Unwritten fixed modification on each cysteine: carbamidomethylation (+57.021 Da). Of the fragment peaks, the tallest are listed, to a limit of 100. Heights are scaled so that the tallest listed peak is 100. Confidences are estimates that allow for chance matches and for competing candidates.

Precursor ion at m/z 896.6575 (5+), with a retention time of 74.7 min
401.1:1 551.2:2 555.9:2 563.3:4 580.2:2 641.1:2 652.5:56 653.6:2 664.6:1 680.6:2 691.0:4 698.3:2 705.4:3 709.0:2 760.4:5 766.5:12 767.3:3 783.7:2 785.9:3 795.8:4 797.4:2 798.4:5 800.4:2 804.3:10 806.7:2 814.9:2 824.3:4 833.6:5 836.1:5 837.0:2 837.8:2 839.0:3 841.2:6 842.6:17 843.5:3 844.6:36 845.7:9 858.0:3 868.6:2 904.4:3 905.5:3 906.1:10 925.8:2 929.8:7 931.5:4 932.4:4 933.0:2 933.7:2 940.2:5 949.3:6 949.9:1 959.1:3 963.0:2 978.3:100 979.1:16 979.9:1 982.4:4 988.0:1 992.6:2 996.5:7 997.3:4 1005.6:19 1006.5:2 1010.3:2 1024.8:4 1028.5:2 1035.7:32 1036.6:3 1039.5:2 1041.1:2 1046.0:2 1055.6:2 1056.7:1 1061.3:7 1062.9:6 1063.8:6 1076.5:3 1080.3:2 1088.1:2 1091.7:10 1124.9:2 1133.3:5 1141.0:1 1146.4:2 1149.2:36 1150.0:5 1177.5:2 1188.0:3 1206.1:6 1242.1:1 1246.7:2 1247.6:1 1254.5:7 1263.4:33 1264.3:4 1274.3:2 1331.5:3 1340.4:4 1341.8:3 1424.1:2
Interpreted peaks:
mz,ion
705.4,y6
833.6,y7 +K
844.6,y15^2+
978.3,y18^2+ +PGL
1035.7,y19^2+ +D
1341.8,b11
1005.6,b17^2+
1149.2,b20^2+ +DGD
766.5,b20^3+
804.3,b21^3+ +L
1263.4,b22^2+ +D
842.6,b22^3+
1091.7,b19^2+ or b9
Top hit: FLELSKEDELHPELESLDGDLDPGLPSTEDVILKTEQVTK (98%)
Calculated monoisotopic mass: 4478.2480 Da
Explained intensity: 48%
Bond coverage: 8 of 39
Protein match: ARF GTPase-activating protein GIT1 (Git1, Q68FF6)
Organism: Mus musculus
Neutral mass: 4478.251 Da
Order taken from the database: F1-H11, P12-L17, D18-D20, P23-L25, P26-L33, T35-K40

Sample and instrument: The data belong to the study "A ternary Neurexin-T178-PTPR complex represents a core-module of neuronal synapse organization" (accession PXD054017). The study covers Mus musculus and Rattus norvegicus. Conditions of this sample: material: brain membrane fraction; treatment: affinity purification with anti-GBRA1; method: Orbitrap Elite, CID top10. The sample was digested using trypsin. Fragment masses are of low resolution, good to about 0.5 m/z.